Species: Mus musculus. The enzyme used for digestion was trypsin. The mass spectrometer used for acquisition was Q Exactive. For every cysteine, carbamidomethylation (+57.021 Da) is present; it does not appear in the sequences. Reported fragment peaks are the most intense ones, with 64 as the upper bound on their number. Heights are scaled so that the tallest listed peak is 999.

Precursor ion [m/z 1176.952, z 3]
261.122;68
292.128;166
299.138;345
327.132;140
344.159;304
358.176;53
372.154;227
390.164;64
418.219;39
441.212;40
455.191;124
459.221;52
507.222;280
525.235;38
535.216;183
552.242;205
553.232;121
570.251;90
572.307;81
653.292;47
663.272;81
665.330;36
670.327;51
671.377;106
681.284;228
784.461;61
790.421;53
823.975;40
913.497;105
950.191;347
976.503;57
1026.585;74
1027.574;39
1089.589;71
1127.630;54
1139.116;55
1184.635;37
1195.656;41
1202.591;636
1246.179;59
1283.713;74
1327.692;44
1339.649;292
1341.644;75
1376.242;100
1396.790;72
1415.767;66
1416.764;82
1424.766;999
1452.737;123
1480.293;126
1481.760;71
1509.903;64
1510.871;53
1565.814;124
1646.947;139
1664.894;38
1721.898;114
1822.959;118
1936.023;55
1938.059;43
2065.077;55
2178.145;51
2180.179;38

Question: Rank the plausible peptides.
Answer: EPYYQPPYTLVLELTGVLLHPEWSLATGWR, probability 99%

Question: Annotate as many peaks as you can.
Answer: 1424.766 [y25++], 1202.591 [y10+], 299.138 [internal YY-CO], 1339.649 [y11+], 681.284 [b5+], 372.154 [b3-H2O+], 552.242 [internal PYYQ], 535.216 [b4-H2O+], 292.128 [internal YQ], 327.132 [internal YY], 1480.293 [y26-NH3++], 455.191 [internal YYQ], 1565.814 [y13+], 1452.737 [y12+], 553.232 [b4+], 1822.959 [y16+], 1721.898 [y15+], 671.377 [internal PPYTLV], 1376.242 [y24++], 572.307 [internal PPYTL], 663.272 [b5-H2O+], 1089.589 [y19++], 261.122 [internal PY], 1415.767 [y25-H2O++], 390.164 [b3+], 1246.179 [y22++], 976.503 [y8+], 2065.077 [y18+], 1139.116 [y20++], 1936.023 [y17+], 358.176 [internal PPY], 790.421 [y7+], 459.221 [internal PPYT], 2178.145 [y19+], 670.327 [y11++], 653.292 [a5+], 1195.656 [y21++], 418.219 [y3+], 525.235 [a4+], 1664.894 [y14+]

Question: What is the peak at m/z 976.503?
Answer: m/z 976.503 is labelled y8+, which refers to the last 8 residues (WSLATGWR), charge 1+.

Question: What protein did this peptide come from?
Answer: Mitochondrial import inner membrane translocase subunit TIM50 (Timm50, Q9D880), residues 141 to 170.

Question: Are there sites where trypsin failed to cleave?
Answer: There are none.